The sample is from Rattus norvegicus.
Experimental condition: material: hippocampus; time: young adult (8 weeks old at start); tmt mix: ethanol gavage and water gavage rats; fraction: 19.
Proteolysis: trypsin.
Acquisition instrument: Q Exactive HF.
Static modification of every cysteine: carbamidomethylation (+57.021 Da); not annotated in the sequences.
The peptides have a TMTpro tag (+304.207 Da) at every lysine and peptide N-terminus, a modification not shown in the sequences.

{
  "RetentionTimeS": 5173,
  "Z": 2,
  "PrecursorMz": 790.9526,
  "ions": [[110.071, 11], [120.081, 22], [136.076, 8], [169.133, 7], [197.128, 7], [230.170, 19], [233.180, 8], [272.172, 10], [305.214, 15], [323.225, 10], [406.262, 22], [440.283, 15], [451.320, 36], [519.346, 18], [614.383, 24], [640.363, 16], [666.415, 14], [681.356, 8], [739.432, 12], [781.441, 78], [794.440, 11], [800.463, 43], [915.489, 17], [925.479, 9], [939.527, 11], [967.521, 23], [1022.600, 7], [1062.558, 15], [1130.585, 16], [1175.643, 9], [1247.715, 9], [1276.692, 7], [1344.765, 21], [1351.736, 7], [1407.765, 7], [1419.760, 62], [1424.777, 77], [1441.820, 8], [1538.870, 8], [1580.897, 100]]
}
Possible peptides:
* TLFDWYK - 0.99
Formula: C65[13C]14H115N11[15N]4O18; Theoretical neutral mass: 1579.8896 Da; Share of listed intensity explained: 57%; Backbone bonds with an ion: 6 of 6; Precursor neutral mass: 1579.891 Da; Order not shown by the fragments: none
Identified fragments: 120.081: immonium F; 136.076: immonium Y; 305.214: whole tag; 406.262: b1; 451.320: y1; 519.346: b2; 614.383: y2; 666.415: b3; 781.441: b4; 800.463: y3; 915.489: y4; 939.527: a5; 967.521: b5; 1062.558: y5; 1130.585: b6; 1175.643: y6; 1580.897: parent